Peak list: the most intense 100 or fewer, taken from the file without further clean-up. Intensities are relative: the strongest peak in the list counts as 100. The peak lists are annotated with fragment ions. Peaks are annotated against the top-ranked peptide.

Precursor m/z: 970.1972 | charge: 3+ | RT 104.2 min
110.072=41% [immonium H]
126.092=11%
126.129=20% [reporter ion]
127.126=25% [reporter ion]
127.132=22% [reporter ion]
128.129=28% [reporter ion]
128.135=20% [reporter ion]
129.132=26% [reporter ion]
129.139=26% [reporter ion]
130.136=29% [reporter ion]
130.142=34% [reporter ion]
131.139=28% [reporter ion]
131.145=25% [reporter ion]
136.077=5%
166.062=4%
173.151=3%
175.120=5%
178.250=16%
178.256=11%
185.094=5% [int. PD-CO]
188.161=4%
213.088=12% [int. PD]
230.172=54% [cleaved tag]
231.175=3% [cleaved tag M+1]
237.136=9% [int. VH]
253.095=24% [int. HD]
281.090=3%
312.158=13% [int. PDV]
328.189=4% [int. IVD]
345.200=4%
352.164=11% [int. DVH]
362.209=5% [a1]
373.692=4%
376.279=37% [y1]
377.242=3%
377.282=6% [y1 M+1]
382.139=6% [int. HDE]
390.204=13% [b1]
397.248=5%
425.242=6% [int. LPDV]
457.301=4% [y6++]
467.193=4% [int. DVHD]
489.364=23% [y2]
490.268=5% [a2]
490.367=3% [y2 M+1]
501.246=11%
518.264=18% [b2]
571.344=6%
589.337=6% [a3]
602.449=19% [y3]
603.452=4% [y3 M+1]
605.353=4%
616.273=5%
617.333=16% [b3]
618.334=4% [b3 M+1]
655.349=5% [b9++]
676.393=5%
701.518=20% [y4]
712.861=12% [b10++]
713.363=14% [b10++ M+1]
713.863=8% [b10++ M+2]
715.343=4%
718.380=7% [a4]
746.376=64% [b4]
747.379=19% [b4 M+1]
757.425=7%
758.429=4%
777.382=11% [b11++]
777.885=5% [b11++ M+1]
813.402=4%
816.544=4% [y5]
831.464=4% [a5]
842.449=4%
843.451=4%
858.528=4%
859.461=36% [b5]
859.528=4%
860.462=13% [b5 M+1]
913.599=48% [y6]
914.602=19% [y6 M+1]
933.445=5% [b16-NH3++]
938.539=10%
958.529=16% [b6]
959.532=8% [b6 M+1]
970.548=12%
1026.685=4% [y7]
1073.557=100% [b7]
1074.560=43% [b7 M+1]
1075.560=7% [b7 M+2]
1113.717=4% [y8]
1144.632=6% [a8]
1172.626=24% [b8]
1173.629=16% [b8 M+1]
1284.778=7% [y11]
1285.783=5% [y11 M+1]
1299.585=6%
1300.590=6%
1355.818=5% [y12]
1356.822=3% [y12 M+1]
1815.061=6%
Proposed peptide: (tmt)-C(cam)QVEIVDVHDEAGGGSLPDVLLK(tmt)
Confidence in the match: almost certain, 99%
PTMs: a TMT 6/10/11-plex tag on the N-terminus, carbamidomethylation on C1 and a TMT 6/10/11-plex tag on K23
Cleavages seen: 20 of 22
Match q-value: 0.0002
Protein: L-seryl-tRNA(Sec) selenium transferase (selA, B8FUK2)
Taxon: Desulfitobacterium hafniense
Order taken from the database: none

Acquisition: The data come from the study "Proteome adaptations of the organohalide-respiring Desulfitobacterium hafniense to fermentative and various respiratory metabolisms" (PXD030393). Sample source (organism): Desulfitobacterium hafniense DCB-2. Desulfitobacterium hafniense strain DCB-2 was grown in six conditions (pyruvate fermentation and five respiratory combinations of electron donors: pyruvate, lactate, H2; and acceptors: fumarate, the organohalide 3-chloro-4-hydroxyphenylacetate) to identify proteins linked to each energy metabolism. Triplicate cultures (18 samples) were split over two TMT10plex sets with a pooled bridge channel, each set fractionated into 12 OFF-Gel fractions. Conditions of this sample: strain: DCB-2; material: cells; extract: OFF-Gel peptide fraction; fraction: 01. The peptides result from digestion with trypsin. Instrument and fragmentation method: Orbitrap Fusion Lumos, HCD.